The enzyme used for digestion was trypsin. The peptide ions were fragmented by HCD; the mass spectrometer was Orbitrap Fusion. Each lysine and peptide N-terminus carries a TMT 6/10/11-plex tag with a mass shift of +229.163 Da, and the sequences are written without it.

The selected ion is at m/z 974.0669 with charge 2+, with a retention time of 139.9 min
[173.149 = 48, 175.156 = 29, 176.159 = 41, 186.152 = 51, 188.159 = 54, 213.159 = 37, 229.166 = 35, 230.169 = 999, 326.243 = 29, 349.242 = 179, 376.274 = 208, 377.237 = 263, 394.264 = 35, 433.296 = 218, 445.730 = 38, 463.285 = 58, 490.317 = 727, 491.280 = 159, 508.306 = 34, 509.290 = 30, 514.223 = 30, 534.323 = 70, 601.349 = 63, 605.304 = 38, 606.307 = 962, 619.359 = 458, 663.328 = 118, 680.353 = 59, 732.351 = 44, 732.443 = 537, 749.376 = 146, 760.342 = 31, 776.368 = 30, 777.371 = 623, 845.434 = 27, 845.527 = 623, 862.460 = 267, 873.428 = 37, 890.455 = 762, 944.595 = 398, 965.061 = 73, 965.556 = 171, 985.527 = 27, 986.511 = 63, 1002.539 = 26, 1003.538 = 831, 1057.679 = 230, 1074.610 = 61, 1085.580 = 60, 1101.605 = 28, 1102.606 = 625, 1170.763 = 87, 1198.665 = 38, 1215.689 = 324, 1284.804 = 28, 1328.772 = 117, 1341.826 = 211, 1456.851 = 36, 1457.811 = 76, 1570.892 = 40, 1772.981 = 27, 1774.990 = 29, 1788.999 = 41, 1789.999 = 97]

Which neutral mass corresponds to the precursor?
M = (m/z − 1.00728) × 2 = 1946.119 Da.

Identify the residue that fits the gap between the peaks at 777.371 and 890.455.
Gap of 113.084 observed, consistent with residue mass 113.084 for leucine or isoleucine (L/I).

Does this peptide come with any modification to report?
Negative.

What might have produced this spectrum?
FNDGNLLVLLEGGK (confident, 99%)

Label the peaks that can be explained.
* 230.169 = cleaved tag
* 606.307 = b3
* 1003.538 = b7
* 890.455 = b6
* 490.317 = y3
* 1102.606 = b8
* 777.371 = b5
* 845.527 = y6
* 732.443 = y5
* 619.359 = y4
* 944.595 = y7
* 1215.689 = b9
* 862.460 = a6
* 377.237 = b1
* 1057.679 = y8
* 433.296 = y2
* 1341.826 = y11
* 376.274 = y1
* 349.242 = a1
* 965.556 = prec-17^2
* 491.280 = b2
* 749.376 = a5
* 663.328 = b4
* 1328.772 = b10
* 1170.763 = y9
* 1457.811 = b11
* 965.061 = prec-18^2
* 601.349 = y4-18
* 986.511 = b7-17
* 1074.610 = a8
* 1085.580 = b8-17
* 463.285 = a2
* 1570.892 = y13
* 1198.665 = b9-17
* 213.159 = internal LV
* 873.428 = b6-17
* 1456.851 = y12
* 760.342 = b5-17
* 326.243 = internal LLV
* 1284.804 = y10
* 985.527 = b7-18

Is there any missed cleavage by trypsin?
None.

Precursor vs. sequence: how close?
Compared with the calculated m/z (974.0694), the error amounts to -2.6 ppm.

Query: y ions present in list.
y1, y2, y3, y4, y5, y6, y7, y8, y9, y10, y11, y12 and y13.